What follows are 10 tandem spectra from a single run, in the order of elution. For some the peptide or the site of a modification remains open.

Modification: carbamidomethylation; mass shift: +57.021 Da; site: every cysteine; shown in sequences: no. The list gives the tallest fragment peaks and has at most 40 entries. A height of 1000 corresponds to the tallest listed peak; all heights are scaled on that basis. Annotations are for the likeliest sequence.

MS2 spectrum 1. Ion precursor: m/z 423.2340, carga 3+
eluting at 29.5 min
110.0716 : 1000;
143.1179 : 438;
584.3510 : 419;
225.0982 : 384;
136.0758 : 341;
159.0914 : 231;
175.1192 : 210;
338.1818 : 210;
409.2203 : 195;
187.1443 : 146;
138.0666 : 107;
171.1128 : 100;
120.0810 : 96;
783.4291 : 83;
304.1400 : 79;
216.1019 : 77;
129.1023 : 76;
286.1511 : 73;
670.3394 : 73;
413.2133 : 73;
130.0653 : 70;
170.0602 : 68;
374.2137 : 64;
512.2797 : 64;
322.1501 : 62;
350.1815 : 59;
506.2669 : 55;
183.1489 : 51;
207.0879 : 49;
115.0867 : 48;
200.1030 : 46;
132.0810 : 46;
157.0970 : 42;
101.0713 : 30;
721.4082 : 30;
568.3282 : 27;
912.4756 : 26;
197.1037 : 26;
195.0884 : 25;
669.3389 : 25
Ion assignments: no assignments
Call: unassigned

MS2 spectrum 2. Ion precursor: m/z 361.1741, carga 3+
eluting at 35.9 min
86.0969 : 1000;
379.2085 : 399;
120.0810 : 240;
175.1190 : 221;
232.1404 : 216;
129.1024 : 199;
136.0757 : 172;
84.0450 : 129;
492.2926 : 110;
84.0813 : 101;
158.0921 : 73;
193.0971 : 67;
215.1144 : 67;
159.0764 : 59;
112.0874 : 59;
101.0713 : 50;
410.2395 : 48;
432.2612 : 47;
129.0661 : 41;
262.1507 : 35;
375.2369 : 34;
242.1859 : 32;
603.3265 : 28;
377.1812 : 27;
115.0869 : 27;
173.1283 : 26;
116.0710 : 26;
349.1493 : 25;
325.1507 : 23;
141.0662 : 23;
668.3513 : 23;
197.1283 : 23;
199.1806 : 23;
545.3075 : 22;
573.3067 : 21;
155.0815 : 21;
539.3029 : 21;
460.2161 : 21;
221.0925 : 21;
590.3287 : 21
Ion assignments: y1 +R = 175.1190, y2 +G = 232.1404, y3 +F = 379.2085, y1-NH3 = 158.0921, y2-NH3 = 215.1144, immonium Q-NH3 = 84.0450, immonium Q = 101.0713, immonium R-NH3 = 112.0874, immonium F = 120.0810
Call: TRQSDDFGR
Match probability: 35%
Next best: none close

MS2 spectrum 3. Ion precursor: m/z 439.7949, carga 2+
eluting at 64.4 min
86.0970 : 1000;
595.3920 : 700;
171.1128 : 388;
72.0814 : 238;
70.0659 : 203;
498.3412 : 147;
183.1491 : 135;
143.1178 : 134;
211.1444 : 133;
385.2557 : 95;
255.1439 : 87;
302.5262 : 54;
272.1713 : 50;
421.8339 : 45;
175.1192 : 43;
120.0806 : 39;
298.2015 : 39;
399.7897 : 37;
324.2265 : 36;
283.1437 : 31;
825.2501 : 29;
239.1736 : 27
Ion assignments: y1 +R = 175.1192, y2 +P = 272.1713, y3 +L = 385.2557, y4 +L = 498.3412, y5 +P = 595.3920, y5 2+ = 298.2015, b2 +VA = 171.1128, y2-NH3 = 255.1439, a2 = 143.1178, internal-IP-CO = 183.1491, internal-IP = 211.1444, internal-IPL = 324.2265, immonium P = 70.0659, immonium V = 72.0814, immonium L/I = 86.0970
Call: VAIPLLPR
Match probability: 80%
Next best: GLLPLLPR (5%)
More than one sequence is compatible with the scan.

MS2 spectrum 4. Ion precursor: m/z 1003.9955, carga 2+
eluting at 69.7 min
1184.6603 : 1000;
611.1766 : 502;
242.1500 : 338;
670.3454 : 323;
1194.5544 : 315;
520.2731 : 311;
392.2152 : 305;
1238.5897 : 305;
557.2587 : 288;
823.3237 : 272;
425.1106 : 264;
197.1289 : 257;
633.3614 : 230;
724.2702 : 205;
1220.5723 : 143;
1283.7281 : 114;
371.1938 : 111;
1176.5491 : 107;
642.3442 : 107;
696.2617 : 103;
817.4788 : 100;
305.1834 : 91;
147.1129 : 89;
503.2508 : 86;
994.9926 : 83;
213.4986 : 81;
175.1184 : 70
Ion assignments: no assignments
Call: unknown

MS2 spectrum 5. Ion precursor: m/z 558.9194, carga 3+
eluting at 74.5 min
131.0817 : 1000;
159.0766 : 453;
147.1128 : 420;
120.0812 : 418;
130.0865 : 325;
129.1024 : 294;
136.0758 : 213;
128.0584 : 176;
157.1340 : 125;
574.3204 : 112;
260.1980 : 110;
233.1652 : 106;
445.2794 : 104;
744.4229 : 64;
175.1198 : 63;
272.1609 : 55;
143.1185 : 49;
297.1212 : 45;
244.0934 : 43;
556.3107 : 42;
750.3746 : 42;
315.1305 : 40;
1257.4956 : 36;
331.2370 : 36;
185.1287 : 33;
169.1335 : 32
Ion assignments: no assignments
Call: unidentified

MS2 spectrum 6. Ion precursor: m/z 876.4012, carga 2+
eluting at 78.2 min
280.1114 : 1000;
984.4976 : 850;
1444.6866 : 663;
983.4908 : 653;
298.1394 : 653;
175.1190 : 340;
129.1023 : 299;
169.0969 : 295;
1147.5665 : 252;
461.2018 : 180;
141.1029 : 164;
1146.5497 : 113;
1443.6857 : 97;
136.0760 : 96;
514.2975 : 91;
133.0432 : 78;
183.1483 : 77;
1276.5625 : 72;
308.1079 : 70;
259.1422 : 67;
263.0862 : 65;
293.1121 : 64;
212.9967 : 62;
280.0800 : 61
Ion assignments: no assignments
Call: not identified

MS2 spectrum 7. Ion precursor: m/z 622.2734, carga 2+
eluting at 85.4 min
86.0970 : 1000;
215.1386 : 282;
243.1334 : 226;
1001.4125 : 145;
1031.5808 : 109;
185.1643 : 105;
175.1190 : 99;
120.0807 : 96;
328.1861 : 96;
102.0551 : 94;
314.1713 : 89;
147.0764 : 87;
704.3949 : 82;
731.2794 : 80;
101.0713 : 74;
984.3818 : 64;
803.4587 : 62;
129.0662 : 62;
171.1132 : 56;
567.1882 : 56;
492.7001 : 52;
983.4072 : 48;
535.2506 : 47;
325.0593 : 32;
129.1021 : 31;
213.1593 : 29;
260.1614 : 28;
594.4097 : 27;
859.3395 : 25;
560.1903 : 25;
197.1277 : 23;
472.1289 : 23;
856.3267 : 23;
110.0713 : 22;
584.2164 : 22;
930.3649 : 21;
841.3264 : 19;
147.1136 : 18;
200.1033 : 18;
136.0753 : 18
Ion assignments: no assignments
Call: no reliable match

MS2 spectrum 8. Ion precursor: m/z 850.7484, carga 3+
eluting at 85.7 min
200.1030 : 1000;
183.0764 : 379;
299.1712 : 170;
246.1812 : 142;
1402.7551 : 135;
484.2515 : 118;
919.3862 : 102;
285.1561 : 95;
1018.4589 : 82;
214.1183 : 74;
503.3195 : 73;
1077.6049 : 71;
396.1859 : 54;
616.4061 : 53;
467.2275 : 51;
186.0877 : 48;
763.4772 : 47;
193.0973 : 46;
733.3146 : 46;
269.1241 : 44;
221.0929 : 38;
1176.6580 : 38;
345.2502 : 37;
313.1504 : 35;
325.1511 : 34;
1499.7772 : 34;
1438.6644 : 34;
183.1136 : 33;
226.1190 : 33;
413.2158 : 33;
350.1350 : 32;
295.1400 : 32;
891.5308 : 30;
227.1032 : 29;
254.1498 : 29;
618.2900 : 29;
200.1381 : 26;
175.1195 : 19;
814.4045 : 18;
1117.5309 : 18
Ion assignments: no assignments
Call: no confident match

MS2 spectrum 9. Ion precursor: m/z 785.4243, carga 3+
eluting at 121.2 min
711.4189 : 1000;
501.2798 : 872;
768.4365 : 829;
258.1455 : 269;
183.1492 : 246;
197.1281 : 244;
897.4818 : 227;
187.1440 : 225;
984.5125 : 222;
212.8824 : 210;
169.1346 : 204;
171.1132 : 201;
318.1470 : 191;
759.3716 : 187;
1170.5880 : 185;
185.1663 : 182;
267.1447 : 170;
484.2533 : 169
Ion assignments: no assignments
Call: no reliable match
A peptide near this m/z would explain some peaks: GLSMVDGVVLLVDASEGPLPQTR, 3+, precursor 785.08. Ions: b2 = 171.1132, b3 = 258.1455, y4 = 501.2798, y6 = 711.4189, b8 = 759.3716, y7 = 768.4365, y8 = 897.4818, y9 = 984.5125

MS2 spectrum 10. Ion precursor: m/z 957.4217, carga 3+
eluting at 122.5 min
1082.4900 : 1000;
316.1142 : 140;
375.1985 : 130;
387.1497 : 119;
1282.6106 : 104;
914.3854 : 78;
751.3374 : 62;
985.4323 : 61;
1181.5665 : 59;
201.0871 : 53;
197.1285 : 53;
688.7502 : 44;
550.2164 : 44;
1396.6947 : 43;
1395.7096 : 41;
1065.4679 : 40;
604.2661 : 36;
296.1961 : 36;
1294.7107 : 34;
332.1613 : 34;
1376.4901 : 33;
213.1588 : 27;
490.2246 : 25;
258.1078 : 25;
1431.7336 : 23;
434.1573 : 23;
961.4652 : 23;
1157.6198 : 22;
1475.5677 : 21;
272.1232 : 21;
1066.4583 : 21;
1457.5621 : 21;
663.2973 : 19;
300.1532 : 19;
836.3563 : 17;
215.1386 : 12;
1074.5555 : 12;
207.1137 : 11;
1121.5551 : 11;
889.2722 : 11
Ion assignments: no assignments
Call: none found

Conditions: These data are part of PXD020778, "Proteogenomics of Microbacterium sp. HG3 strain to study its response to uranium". Organism of origin: Microbacterium sp. The sample: strain: HG3. The proteins were cleaved with trypsin. Instrument = Q Exactive HF.